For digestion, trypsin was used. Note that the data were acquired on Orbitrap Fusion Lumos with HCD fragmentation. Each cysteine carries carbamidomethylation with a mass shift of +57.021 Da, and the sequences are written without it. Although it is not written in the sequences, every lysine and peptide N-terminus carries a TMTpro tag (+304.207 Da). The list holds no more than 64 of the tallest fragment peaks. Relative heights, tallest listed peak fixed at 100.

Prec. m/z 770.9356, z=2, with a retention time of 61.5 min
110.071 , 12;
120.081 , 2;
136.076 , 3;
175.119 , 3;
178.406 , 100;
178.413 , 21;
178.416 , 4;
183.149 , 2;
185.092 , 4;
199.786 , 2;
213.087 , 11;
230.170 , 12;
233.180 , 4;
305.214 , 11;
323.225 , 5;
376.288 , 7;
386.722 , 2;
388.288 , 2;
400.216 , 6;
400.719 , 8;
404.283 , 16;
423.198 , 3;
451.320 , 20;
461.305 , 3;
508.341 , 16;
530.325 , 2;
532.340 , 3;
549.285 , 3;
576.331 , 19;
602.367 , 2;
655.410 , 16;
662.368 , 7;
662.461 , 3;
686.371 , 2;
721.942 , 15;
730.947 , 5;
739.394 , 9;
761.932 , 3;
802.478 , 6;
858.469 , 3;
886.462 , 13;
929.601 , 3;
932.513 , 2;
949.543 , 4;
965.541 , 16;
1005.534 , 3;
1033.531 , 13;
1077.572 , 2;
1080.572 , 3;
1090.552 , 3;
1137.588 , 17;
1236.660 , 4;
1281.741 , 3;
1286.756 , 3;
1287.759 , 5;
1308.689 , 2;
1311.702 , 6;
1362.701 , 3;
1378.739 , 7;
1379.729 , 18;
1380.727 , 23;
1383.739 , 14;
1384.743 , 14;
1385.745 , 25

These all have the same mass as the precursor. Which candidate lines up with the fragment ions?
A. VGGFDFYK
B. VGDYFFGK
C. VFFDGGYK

Candidate B: VGDYFFGK.

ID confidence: 0.99
Fragment annotation: 451.320 y1 | 576.331 b3 | 1137.588 y7 | 404.283 b1 | 655.410 y3 | 508.341 y2 | 965.541 y5 | 1033.531 b6 | 886.462 b5 | 305.214 intact tag | 739.394 b4 | 376.288 a1 | 802.478 y4 | 858.469 a5 | 761.932 parent-H2O(2+) | 1080.572 y6 | 136.076 Y immonium | 1090.552 b7 | 1005.534 a6 | 461.305 b2 | 120.081 F immonium